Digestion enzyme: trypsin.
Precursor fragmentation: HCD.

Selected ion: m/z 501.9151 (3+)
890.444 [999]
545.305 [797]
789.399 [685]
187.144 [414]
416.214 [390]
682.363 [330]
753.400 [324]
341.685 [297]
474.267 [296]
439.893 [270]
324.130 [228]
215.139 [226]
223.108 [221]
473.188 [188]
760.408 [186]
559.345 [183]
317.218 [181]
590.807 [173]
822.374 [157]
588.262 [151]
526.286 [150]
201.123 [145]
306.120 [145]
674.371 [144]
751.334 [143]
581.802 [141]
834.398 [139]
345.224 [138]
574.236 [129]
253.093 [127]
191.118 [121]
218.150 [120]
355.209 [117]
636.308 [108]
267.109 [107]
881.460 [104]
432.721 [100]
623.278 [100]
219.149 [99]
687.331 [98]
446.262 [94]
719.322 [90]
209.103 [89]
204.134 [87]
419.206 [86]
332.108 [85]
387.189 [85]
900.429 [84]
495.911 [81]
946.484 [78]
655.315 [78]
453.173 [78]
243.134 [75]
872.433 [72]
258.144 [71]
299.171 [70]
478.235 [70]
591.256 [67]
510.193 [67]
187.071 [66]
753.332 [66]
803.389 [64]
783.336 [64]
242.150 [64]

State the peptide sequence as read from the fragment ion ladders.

Precursor record: m/z 501.9151 | charge 3+ | neutral mass 1502.723 Da.

y series read C-terminus first; origin at water plus a proton (19.018):
y? 345.224: +326.206 = a gap of unknown composition
y? 474.267: +129.043 = E
y? 545.305: +71.038 = A
y? 682.363: +137.058 = H
y? 753.400: +71.037 = A
y? 881.460: +128.060 = Q
Final y -> MH+: 622.27 = a gap of unknown composition

b series read N-terminus first; origin at a proton (1.007):
b? 187.071: +186.064 = a mass that would fit W, or A + D, or E + G
b? 324.130: +137.059 = H
b? 453.173: +129.043 = E
b? 510.193: +57.020 = G
b? 623.278: +113.085 = L/I
b? 751.334: +128.056 = Q
b? 822.374: +71.040 = A

Together the steps give [186.064 Da]HEGLQAHAE[326.206 Da], with each open stretch written as its mass. Leu and Ile weigh the same, so both are written L.

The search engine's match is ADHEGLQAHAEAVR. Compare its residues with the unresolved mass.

AD weighs 186.064, for the gap of 186.064.
AVR weighs 326.207, for the gap of 326.206.
Whole peptide: calculated 1502.723 Da, measured 1502.723.

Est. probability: 0.99
Peaks accounted for: 187.071 = b2, 299.171 = int. GLQ, 306.120 = b3-H2O, 324.130 = b3, 341.685 = y6 2+, 345.224 = y3, 432.721 = y8-NH3 2+, 439.893 = y12 3+, 453.173 = b4, 474.267 = y4, 478.235 = y13 3+, 495.911 = prec-H2O 3+, 510.193 = b5, 526.286 = y10 2+, 545.305 = y5, 581.802 = y11-H2O 2+, 590.807 = y11 2+, 623.278 = b6, 682.363 = y6, 751.334 = b7, 753.400 = y7, 822.374 = b8, 881.460 = y8